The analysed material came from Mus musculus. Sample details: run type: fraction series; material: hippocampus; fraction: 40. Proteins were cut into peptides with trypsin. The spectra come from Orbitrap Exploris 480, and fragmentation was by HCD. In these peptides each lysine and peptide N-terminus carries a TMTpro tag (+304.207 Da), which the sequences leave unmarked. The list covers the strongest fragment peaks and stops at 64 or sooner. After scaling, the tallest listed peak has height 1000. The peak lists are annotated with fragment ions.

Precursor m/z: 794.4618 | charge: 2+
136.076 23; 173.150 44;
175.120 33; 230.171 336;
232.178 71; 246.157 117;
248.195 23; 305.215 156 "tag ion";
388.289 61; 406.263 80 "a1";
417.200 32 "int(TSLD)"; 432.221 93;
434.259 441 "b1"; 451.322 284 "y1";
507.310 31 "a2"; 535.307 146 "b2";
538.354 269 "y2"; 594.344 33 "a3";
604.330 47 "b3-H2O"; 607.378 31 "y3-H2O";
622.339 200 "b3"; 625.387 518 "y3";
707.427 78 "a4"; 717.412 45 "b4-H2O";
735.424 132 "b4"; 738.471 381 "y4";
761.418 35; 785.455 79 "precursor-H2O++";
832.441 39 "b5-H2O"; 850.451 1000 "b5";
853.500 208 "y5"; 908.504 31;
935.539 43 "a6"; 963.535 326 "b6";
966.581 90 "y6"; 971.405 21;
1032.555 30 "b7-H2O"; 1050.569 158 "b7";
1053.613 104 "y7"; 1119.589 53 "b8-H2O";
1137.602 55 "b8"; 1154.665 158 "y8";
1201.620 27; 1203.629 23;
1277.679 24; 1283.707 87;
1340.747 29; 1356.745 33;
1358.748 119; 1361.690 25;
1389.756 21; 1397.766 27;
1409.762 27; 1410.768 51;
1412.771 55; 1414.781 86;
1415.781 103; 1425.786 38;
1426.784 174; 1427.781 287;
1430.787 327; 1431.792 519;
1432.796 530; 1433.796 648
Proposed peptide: ETSLDISSK
Chance of being right: 0.99
Modifications: only the fixed ones
Chemical formula: C56[13C]14H120N12[15N]4O24
Error: +4.9 ppm
Matched intensity: 56%
Precursor neutral mass: 1586.909 Da